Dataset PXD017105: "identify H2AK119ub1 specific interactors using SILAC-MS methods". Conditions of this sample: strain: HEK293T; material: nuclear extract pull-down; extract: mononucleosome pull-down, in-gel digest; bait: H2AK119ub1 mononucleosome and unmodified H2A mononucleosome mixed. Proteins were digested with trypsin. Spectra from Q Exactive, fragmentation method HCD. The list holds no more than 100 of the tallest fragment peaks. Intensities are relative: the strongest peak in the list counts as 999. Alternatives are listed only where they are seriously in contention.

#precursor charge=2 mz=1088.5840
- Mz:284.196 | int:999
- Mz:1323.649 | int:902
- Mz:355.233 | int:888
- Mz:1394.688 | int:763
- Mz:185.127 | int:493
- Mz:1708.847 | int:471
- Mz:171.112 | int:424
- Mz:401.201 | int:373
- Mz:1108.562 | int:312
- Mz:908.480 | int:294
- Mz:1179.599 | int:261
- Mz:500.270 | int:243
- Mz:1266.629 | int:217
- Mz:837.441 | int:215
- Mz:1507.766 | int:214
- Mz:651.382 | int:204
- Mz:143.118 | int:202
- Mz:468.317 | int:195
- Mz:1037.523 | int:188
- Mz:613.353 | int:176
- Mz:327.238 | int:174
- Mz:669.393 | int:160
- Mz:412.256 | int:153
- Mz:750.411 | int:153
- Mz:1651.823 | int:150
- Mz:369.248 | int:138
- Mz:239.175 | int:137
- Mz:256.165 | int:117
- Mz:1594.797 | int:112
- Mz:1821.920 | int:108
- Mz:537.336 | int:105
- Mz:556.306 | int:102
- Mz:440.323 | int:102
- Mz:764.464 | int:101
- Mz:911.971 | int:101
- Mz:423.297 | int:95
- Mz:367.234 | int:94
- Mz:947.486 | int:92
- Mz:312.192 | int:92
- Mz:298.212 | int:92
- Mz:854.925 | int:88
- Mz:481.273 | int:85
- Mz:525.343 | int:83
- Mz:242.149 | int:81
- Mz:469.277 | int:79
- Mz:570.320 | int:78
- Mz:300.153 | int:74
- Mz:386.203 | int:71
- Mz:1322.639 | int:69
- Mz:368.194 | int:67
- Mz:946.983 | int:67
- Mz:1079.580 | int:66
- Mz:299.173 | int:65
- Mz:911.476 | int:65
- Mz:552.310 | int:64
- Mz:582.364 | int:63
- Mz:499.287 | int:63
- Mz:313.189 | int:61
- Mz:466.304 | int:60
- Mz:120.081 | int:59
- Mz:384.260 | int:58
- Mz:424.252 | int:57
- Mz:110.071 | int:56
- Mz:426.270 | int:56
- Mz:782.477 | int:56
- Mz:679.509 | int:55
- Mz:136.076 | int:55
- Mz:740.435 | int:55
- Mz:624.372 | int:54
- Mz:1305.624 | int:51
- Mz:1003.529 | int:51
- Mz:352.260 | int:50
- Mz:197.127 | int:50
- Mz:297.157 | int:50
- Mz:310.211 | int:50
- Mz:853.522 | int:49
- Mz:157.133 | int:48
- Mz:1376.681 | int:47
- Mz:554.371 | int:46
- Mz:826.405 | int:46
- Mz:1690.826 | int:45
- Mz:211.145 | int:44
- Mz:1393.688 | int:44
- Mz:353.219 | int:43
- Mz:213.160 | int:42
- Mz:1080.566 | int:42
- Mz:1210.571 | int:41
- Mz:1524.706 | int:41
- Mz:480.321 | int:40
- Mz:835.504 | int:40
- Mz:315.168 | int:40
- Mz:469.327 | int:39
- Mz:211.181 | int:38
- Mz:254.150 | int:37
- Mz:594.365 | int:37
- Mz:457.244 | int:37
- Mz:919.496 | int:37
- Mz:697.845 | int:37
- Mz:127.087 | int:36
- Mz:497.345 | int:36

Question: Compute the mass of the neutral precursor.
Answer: 2175.153 Da, where the mass equals 2 times (m/z − 1.00728).

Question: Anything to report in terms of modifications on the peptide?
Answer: Yes; a heavy SILAC label on R23.

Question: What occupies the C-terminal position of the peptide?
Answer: R = arginine.

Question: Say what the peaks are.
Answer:
H immonium: 110.07
a2: 143.12
b2: 171.11
y1: 185.13
int. VL: 213.16
int. ALG: 242.15
b3: 284.20
int. LAL: 298.21
int. ALGG: 299.17
y2: 300.15
int. LGGS: 315.17
a4: 327.24
b4: 355.23
y3: 401.20
a5: 440.32
b5: 468.32
a6: 497.35
y4: 500.27
b6: 525.34
b7: 582.36
y5: 613.35
b8-H2O: 651.38
b8: 669.39
y14²⁺: 697.85
y6: 750.41
b9-H2O: 764.46
b9: 782.48
b10-H2O: 835.50
y7: 837.44
y18²⁺: 854.93
y8: 908.48
y19²⁺: 911.48
y19²⁺ M+1: 911.97
y20²⁺: 946.98
y20²⁺ M+1: 947.49
y21²⁺: 1003.53
y9: 1037.52
precursor-H2O²⁺: 1079.58
y10: 1108.56
y11: 1179.60
y12: 1266.63
y13: 1323.65
y14-H2O: 1376.68
y14: 1394.69
y15: 1507.77
y16: 1594.80
y17: 1651.82
y18-H2O: 1690.83
y18: 1708.85
y19: 1821.92

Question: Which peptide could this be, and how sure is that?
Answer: AVLALGGSLAGSAAEASHLVTDR[Label:13C(6)15N(4)] (very high, 99%)